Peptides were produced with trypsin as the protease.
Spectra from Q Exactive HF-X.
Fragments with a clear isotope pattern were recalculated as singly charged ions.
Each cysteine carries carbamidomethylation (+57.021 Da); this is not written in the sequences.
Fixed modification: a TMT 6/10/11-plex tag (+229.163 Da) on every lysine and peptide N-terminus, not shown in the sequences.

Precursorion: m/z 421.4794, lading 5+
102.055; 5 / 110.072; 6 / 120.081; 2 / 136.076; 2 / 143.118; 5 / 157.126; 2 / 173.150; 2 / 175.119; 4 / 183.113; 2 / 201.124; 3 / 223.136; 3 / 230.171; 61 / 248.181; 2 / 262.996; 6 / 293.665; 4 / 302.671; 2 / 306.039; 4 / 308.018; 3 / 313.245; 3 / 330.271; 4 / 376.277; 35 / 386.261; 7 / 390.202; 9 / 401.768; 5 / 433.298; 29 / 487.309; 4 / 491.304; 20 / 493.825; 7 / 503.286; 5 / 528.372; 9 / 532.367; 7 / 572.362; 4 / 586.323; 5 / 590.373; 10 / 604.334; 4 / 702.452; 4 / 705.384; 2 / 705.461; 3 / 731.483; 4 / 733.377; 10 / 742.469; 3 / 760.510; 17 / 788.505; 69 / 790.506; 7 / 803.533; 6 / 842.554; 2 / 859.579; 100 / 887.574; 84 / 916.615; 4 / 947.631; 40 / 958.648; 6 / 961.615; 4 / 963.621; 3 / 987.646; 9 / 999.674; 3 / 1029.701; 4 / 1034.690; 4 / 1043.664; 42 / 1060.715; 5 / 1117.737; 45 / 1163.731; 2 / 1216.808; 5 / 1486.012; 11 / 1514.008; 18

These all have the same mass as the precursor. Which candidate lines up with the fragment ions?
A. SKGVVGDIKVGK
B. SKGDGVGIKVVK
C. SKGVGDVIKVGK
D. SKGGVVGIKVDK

Choice D (SKGGVVGIKVDK).

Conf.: 99%
Annotated peaks: 859.579 = a(5); 887.574 = b(5); 788.505 = b(4); 230.171 = whole tag; 1117.737 = y(6); 1043.664 = b(7); 947.631 = y(4); 376.277 = y(1); 491.304 = y(2); 1514.008 = b(9); 760.510 = a(4); 1486.012 = a(9); 590.373 = y(3); 528.372 = int GIK; 493.825 = b(6)^2; 1060.715 = y(5); 1216.808 = y(7); 731.483 = b(3); 572.362 = y(3)-18